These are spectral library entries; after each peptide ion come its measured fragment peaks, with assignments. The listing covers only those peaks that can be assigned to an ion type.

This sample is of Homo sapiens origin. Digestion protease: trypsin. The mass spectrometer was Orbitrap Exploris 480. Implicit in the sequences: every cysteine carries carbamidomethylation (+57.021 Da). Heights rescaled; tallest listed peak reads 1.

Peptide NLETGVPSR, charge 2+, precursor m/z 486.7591
- m/z: 175.120; Int: 0.10 [y1]
- m/z: 200.139; Int: 0.81 [a2]
- m/z: 211.108; Int: 0.07 [b2-NH3]
- m/z: 215.139; Int: 0.04 [int(LE-CO)]
- m/z: 228.134; Int: 0.24 [b2]
- m/z: 243.134; Int: 0.03 [int(LE)]
- m/z: 245.124; Int: 0.01 [y2-NH3]
- m/z: 262.152; Int: 0.01 [y2]
- m/z: 342.178; Int: 0.18 [y3-NH3]
- m/z: 357.177; Int: 0.10 [b3]
- m/z: 359.204; Int: 0.32 [y3]
- m/z: 458.272; Int: 0.04 [y4]
- m/z: 515.294; Int: 0.30 [y5]
- m/z: 616.341; Int: 0.72 [y6]
- m/z: 727.373; Int: 0.22 [y7-H2O]
- m/z: 745.384; Int: 1.00 [y7]
ID confidence: 99%

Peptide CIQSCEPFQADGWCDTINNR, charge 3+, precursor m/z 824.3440
- m/z: 120.081; Int: 0.26 [immonium F]
- m/z: 133.043; Int: 0.19 [a1]
- m/z: 159.092; Int: 0.83 [immonium W]
- m/z: 175.119; Int: 0.23 [y1]
- m/z: 245.126; Int: 0.12 [int(PF)]
- m/z: 246.128; Int: 0.37 [a2]
- m/z: 373.187; Int: 0.25 [int(PFQ)]
- m/z: 377.113; Int: 0.07 [int(SCE)]
- m/z: 403.202; Int: 0.32 [y3]
- m/z: 489.212; Int: 0.10 [b4]
- m/z: 516.288; Int: 0.15 [y4]
- m/z: 559.250; Int: 0.12 [y9-H2O^2]
- m/z: 617.336; Int: 0.45 [y5]
- m/z: 631.232; Int: 0.07 [b5-H2O]
- m/z: 732.357; Int: 0.61 [y6]
- m/z: 778.290; Int: 0.43 [b6]
- m/z: 892.394; Int: 1.00 [y7]
- m/z: 1078.482; Int: 0.19 [y8]
- m/z: 1135.498; Int: 0.54 [y9]
- m/z: 1250.523; Int: 0.45 [y10]
- m/z: 1303.553; Int: 0.08 [y11-H2O]
- m/z: 1321.557; Int: 0.48 [y11]
- m/z: 1449.608; Int: 0.08 [y12]
ID confidence: 99%